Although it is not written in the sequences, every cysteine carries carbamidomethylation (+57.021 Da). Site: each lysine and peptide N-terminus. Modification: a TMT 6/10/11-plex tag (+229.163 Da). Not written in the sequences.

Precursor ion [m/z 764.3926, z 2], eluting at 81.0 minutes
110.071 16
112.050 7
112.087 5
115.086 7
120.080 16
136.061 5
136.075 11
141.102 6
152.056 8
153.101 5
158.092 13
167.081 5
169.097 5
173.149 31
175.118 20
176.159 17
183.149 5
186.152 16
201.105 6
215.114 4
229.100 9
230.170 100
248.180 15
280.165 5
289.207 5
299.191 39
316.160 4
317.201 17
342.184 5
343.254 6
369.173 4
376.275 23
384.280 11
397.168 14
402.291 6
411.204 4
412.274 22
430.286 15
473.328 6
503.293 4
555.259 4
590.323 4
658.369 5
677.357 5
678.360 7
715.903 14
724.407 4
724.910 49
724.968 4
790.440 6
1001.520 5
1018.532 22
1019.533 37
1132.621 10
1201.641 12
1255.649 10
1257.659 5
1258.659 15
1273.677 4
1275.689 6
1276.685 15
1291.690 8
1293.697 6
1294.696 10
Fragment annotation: 175.12 y1 | 503.29 y5 | 590.32 y6 | 677.36 y7 | 790.44 y8 | 1018.53 y10 | 397.17 b1 | 158.09 y1-NH3 | 215.11 y2-NH3 | 316.16 y3-NH3 | 412.27 b2-H3PO4 | 369.17 a1 | 112.09 immonium R-NH3 | 230.17 tag ion
Ranked matches:
- S(ph)LPMLSSGLTGR, probability 0.99
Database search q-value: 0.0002
Protein: Bromo adjacent homology domain-containing 1 protein (BAHD1, Q8TBE0)
Residues: 8-19
Observed mass: 1526.771 Da

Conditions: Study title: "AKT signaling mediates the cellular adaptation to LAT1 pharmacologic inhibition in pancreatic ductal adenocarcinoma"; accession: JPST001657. Sample organism: Homo sapiens. Proteins were proteolysed with trypsin. Spectra were acquired on Q Exactive.